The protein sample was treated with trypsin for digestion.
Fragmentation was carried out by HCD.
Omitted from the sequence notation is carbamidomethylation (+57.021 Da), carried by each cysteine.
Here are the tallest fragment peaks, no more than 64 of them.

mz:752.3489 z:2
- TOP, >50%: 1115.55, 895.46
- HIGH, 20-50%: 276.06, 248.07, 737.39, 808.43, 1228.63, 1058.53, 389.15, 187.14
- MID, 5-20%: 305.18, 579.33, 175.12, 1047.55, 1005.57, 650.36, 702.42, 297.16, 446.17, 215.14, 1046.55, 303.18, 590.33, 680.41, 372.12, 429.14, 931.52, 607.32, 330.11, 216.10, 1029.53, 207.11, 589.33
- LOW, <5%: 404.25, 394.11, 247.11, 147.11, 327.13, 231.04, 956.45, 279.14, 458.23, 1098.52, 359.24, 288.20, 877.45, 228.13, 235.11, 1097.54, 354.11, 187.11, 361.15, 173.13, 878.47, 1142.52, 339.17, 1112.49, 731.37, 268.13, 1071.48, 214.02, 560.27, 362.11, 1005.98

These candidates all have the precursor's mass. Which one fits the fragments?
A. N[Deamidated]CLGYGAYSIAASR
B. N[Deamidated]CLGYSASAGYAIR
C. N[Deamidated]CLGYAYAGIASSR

Choice B, N[Deamidated]CLGYSASAGYAIR. b and y ions matched in the spectrum: 8 for A, 14 for B and 9 for C.

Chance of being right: 0.99
Fragment assignments: 175.12 -> y1, 288.20 -> y2, 359.24 -> y3, 579.33 -> y5, 650.36 -> y6, 737.39 -> y7, 808.43 -> y8, 895.46 -> y9, 1058.53 -> y10, 1115.55 -> y11, 1228.63 -> y12, 276.06 -> b2, 389.15 -> b3, 446.17 -> b4, 877.45 -> y9-H2O, 1097.54 -> y11-H2O, 1098.52 -> y11-NH3, 372.12 -> b3-NH3, 429.14 -> b4-NH3, 248.07 -> a2, 361.15 -> a3, 207.11 -> internal YA-CO, 216.10 -> internal SAG, 235.11 -> internal YA